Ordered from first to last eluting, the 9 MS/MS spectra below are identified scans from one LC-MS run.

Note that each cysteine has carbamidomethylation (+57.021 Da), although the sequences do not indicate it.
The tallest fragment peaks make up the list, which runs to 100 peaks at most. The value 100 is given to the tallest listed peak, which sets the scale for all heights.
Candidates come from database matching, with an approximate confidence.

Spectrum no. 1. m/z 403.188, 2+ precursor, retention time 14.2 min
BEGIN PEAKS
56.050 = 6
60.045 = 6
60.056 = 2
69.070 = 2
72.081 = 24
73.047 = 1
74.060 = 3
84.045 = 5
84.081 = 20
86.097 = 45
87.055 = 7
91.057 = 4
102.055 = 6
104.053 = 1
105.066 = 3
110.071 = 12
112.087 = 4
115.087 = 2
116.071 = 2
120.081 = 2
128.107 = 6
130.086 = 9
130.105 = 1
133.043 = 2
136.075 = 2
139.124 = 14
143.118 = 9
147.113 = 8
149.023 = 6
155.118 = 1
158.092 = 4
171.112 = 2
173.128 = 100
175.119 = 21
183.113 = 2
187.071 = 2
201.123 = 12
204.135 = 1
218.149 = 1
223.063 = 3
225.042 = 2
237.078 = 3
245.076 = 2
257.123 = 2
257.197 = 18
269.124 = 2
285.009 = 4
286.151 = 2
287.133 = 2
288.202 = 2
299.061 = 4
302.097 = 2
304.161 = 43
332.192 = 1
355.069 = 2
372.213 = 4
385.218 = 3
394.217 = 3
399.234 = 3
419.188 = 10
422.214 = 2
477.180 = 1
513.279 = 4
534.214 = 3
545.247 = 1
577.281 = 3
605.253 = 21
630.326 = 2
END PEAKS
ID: SIADDER 99%
Precursor neutral mass: 804.361 Da
Stretches of unproven order: S1-I2
Identified fragments:
- a2, 173.128
- imm. L/I, 86.097
- y2, 304.161
- y5, 605.253
- y1, 175.119
- b2, 201.123
- y3, 419.188
- a1, 60.045
- imm. E, 102.055
- imm. E-H2O, 84.045
- y1-NH3, 158.092
- imm. R-NH3, 112.087
- y4, 534.214
- b2-H2O, 183.113
- internal DE, 245.076
- y2-NH3, 287.133
- internal AD, 187.071
- internal ADD, 302.097
- y2-H2O, 286.151

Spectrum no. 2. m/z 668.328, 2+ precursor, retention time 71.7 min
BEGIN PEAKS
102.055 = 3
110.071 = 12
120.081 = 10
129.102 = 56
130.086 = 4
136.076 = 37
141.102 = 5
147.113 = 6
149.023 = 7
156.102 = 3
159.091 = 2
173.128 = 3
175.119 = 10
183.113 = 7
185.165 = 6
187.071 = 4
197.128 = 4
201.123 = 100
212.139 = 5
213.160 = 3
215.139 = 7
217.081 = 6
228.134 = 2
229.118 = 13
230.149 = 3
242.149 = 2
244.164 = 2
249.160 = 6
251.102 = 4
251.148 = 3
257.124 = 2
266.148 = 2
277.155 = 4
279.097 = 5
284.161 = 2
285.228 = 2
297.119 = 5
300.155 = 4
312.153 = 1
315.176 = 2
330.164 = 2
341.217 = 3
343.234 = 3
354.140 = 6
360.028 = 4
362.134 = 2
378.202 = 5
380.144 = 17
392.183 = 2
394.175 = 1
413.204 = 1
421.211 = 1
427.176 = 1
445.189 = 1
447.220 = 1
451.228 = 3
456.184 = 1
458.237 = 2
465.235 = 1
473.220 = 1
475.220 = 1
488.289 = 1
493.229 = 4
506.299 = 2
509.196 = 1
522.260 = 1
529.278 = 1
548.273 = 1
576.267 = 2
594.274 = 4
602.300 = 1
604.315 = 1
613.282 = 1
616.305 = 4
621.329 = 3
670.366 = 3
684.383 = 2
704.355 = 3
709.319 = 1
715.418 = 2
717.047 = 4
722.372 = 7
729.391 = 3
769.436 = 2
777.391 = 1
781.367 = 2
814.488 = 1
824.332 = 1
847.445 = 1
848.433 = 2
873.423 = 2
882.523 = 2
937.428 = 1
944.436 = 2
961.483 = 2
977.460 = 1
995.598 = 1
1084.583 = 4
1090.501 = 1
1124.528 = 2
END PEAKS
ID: DALVAASDIM[Oxidation]EGK 90%
Precursor neutral mass: 1334.641 Da
Stretches of unproven order: D1-A2, A5-G12
Identified fragments:
- y1-H2O, 129.102
- y1, 147.113
- y1-NH3, 130.086
- b3, 300.155
- b2, 187.071
- imm. E, 102.055
- y5-NH3, 576.267
- y9, 937.428
- y12-NH3^2, 602.300
Probable second peptide in the scan: LVQILVHTGVTR (2+), giving y1 175.119, b2 213.160, b3 341.217, y6 670.366, y7 769.436, y9 995.598

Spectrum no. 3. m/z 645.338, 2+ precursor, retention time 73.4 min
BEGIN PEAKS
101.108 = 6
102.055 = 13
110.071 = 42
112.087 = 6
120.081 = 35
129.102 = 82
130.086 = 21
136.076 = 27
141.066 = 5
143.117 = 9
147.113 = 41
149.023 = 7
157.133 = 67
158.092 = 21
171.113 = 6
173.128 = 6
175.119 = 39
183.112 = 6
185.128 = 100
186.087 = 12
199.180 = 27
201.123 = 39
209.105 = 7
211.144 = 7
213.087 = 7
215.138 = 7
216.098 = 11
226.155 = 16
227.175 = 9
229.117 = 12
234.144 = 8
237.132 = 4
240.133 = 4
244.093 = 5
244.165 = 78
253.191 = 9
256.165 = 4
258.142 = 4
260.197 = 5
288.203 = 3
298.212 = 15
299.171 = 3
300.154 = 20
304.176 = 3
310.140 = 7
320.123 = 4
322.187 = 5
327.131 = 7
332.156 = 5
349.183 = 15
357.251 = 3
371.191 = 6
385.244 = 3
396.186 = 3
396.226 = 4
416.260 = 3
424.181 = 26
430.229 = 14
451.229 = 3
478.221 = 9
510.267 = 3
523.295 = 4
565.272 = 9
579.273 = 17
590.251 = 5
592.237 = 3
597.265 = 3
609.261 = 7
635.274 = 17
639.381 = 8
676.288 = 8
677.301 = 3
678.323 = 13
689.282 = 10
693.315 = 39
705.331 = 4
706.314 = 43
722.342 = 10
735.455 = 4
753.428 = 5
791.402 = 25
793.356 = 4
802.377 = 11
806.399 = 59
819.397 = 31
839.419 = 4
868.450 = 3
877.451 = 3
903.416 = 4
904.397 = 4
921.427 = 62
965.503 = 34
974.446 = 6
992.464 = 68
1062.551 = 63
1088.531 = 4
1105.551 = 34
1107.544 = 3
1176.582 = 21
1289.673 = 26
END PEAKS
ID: IALADLNTESSR 99%
Precursor neutral mass: 1288.661 Da
Stretches of unproven order: none
Identified fragments:
- b2, 185.128
- y9, 992.464
- a2, 157.133
- y8, 921.427
- y7, 806.399
- y1, 175.119
- y6, 693.315
- y10, 1105.551
- prec, 1289.673
- y1-NH3, 158.092
- y11, 1176.582
- internal LAD, 300.154
- y5, 579.273
- y3, 349.183
- b3, 298.212
- imm. E, 102.055
- y4, 478.221
- y6-NH3, 676.288
- imm. R-NH3, 112.087
- internal ALAD, 371.191
- y9-H2O, 974.446
- y3-NH3, 332.156
- internal ALA, 256.165
- y8-NH3, 904.397
- y8-H2O, 903.416

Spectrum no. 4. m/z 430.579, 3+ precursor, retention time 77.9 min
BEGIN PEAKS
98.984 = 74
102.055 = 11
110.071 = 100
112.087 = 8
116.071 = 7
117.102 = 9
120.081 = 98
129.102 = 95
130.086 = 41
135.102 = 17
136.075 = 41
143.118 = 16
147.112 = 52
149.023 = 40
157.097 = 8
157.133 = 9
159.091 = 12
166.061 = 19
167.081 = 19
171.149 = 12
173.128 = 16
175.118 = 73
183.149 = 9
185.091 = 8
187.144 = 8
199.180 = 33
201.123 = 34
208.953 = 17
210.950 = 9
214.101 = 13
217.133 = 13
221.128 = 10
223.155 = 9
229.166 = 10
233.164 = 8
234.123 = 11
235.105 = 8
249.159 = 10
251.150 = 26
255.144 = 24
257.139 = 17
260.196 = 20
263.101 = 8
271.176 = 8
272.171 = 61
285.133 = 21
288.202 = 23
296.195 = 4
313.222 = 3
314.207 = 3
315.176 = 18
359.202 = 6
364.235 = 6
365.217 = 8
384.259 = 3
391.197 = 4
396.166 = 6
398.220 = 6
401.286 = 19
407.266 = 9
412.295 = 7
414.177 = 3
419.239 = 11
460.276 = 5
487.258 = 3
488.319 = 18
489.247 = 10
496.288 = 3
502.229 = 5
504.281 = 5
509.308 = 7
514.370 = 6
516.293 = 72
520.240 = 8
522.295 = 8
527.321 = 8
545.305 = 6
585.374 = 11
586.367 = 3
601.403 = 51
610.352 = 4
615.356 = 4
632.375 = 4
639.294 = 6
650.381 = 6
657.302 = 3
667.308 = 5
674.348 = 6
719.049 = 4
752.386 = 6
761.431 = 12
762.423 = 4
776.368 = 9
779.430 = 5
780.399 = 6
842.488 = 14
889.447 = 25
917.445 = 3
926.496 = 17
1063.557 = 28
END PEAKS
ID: IIHFEKDFLK 99%
Precursor neutral mass: 1288.715 Da
Stretches of unproven order: none
Identified fragments:
- imm. H, 110.071
- imm. F, 120.081
- y1-H2O, 129.102
- y1, 147.112
- y1-NH3, 130.086
- a2, 199.180
- y8, 1063.557
- y2, 260.196
- y7, 926.496
- imm. E, 102.055
- y3, 407.266
- internal FEKD, 520.240
- y4, 522.295
- y5, 650.381
- b3, 364.235
- internal HFE-H2O, 396.166
- internal IHF, 398.220
- y6, 779.430
- y4-H2O, 504.281
- internal KDF, 391.197
- y5-H2O, 632.375
- internal HFE, 414.177

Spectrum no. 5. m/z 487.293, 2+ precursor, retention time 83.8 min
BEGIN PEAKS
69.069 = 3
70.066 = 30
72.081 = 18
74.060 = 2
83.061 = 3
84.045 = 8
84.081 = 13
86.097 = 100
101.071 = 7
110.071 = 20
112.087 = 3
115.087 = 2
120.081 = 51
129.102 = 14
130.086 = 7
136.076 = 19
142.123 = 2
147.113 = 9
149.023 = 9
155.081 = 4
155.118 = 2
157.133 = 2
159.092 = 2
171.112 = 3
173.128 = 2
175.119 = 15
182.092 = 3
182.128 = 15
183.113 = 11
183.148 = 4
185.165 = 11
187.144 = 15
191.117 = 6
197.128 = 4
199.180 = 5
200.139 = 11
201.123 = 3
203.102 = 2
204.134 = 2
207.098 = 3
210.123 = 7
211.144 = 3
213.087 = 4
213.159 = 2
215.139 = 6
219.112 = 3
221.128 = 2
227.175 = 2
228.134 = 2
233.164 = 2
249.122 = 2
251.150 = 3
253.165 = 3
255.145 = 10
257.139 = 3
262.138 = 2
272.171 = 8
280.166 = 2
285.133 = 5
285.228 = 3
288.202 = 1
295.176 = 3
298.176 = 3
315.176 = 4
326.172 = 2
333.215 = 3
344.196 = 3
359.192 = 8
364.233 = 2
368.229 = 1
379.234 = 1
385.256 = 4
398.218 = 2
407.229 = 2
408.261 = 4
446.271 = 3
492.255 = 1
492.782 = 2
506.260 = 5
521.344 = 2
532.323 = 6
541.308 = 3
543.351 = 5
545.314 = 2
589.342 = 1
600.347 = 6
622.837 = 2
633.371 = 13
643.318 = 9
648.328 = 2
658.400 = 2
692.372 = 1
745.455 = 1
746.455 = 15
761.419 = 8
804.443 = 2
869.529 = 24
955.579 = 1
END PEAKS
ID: QVITFIPR 99%
Precursor neutral mass: 972.571 Da
Stretches of unproven order: Q1-V2
Identified fragments:
- imm. L/I, 86.097
- imm. F, 120.081
- imm. P, 70.066
- imm. V, 72.081
- y1, 175.119
- y6, 746.455
- internal IT-CO, 187.144
- y5, 633.371
- internal VI-CO, 185.165
- a2, 200.139
- y2-NH3, 255.145
- imm. Q-NH3, 84.045
- y2, 272.171
- b2-H2O, 210.123
- a1, 101.071
- y4, 532.323
- internal IT, 215.139
- y3, 385.256
- internal IP-CO, 183.148
- internal IT-H2O, 197.128
- internal IP, 211.144
- imm. R-NH3, 112.087
- imm. T, 74.060
- internal TF-CO, 221.128
- b2, 228.134
- internal TF, 249.122
- internal VI, 213.159
- y3-NH3, 368.229

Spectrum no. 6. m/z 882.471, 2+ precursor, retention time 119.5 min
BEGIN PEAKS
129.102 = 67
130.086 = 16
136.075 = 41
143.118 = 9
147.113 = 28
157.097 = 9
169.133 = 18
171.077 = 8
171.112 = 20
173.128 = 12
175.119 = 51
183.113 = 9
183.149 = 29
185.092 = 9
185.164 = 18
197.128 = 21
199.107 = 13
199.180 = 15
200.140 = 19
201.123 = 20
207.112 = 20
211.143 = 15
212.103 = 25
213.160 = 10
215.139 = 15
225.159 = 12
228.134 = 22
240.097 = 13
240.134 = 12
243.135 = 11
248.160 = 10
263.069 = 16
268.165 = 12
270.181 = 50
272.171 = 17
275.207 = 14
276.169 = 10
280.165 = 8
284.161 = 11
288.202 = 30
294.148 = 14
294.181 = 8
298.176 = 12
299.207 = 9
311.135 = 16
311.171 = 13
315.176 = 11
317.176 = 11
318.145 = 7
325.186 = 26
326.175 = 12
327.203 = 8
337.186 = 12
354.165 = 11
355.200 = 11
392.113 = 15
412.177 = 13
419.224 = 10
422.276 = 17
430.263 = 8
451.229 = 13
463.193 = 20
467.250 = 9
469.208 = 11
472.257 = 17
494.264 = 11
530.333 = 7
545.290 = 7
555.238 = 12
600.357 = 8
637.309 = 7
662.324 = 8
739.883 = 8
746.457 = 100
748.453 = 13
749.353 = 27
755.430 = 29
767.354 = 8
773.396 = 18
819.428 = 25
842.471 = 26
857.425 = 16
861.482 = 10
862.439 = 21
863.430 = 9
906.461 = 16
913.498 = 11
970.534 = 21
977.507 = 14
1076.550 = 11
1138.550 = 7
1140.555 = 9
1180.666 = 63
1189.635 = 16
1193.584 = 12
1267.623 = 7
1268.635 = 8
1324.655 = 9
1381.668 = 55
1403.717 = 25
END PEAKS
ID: VGIIGGSGFDDPNLFKK 99%
Precursor neutral mass: 1762.927 Da
Stretches of unproven order: V1-G2, S7-D10, P12-L14
Identified fragments:
- y6, 746.457
- a2, 129.102
- y13, 1381.668
- b3, 270.181
- y1, 147.113
- internal PNL, 325.186
- internal IGG, 228.134
- y3, 422.276
- internal PNLF, 472.257
- y1-NH3, 130.086
- y2, 275.207
- y7, 861.482
- y12, 1324.655
- b2, 157.097
- y11 isotope, 1268.635
- y11, 1267.623

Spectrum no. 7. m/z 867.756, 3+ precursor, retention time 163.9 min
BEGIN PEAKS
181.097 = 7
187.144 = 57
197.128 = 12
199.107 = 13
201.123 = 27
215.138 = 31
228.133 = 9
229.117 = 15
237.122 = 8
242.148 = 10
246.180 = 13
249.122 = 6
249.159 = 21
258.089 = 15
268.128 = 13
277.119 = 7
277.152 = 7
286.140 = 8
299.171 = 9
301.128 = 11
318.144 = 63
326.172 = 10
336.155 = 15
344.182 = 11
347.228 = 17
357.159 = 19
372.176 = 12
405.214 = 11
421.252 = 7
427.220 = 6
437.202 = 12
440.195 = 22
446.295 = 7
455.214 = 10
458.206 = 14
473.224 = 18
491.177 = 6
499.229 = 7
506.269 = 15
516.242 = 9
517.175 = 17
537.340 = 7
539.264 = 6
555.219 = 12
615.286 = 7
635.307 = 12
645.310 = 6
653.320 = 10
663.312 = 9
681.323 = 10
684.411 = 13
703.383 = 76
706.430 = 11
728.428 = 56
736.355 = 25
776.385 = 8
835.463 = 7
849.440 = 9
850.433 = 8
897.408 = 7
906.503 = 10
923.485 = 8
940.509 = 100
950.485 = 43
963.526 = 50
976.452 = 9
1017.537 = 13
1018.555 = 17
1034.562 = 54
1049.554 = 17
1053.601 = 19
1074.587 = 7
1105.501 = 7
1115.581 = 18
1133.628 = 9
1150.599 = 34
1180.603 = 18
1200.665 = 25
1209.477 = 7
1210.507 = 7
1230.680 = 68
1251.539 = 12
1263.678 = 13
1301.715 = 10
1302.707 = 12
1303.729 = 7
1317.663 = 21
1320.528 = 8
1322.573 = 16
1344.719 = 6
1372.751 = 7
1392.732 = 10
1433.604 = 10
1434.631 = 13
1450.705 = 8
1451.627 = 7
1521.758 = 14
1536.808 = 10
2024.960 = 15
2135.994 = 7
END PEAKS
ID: ATYLQAFESLCHYSNIPCVTVK 90%
Precursor neutral mass: 2600.246 Da
Stretches of unproven order: A1-Y3, L4-Q5, A6-C11, S14-I16, P17-C18, V21-K22
Identified fragments:
- y6, 703.383
- b3-H2O, 318.144
- y4-NH3^2, 215.138
- y11, 1317.663
- y10, 1180.603
- y3, 347.228
- b3, 336.155
- y17, 2024.960
- y2, 246.180
- y9, 1017.537
- y4, 446.295
- y18-NH3, 2135.994

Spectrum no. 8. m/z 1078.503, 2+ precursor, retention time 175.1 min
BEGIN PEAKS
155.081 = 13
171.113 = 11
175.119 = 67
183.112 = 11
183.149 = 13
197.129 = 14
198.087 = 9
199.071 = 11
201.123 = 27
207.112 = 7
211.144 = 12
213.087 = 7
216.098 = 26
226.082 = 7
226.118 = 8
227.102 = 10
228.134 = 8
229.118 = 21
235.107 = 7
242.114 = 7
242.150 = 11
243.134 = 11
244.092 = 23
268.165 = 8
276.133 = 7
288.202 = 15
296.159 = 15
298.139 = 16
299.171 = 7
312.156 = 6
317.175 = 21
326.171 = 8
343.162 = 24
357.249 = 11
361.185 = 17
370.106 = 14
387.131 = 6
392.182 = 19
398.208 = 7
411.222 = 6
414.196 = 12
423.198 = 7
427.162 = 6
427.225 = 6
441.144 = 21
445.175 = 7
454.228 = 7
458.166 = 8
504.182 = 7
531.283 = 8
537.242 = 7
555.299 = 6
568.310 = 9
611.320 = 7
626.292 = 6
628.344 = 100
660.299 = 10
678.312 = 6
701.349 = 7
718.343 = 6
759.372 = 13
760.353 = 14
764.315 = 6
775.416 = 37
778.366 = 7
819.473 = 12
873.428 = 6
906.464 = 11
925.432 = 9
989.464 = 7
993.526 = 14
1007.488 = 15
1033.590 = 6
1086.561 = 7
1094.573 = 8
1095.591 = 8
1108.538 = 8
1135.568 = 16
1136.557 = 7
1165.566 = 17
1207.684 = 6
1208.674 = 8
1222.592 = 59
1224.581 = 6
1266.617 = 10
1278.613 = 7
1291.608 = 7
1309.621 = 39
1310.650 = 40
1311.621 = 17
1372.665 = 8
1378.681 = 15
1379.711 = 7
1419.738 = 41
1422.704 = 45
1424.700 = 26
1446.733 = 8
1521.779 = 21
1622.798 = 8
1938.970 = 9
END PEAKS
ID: CSITDCPDLTSSPYGLTLR 90%
Precursor neutral mass: 2154.991 Da
Stretches of unproven order: C1-C6, P7-D8, P13-T17
Identified fragments:
- y1, 175.119
- y13, 1419.738
- y2, 288.202
- y9, 993.526
- y7, 819.473
- y10, 1094.573
- y18-H2O^2, 989.464
- y11, 1207.684

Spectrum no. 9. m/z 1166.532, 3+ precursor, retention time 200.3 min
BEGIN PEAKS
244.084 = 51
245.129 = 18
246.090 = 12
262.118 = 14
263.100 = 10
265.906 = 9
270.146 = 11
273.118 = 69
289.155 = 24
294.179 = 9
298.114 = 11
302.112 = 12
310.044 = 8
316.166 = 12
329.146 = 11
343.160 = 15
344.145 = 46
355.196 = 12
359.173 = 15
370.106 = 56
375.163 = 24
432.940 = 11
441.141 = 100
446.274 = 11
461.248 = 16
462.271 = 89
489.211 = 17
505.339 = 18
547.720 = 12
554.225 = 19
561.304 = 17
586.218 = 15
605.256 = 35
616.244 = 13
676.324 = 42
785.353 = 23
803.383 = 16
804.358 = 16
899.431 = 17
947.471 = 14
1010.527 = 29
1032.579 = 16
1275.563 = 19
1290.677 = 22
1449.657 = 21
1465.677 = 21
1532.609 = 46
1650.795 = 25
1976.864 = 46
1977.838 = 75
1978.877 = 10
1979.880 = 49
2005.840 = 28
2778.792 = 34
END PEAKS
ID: DVENFPNYNNSILPYHDNWFNEVDDWIK 90%
Precursor neutral mass: 3496.574 Da
Stretches of unproven order: D1-E3, N4-F5, P6-D17, N18-V23, W26-K28
Identified fragments:
- b3, 344.145
- y5, 676.324
- b5, 605.256
- y11, 1465.677
- y4, 561.304
- y3, 446.274

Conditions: Sample from Schistosoma mansoni. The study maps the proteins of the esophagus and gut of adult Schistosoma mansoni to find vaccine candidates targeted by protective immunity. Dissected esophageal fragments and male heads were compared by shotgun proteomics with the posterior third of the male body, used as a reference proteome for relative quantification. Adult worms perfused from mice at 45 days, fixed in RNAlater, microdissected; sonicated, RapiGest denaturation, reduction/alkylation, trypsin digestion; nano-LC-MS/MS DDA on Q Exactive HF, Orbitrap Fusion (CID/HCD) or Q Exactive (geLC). Conditions of this sample: material: male head; time: adult, 45 days after mouse infection; sex: male. Proteins were proteolysed with trypsin.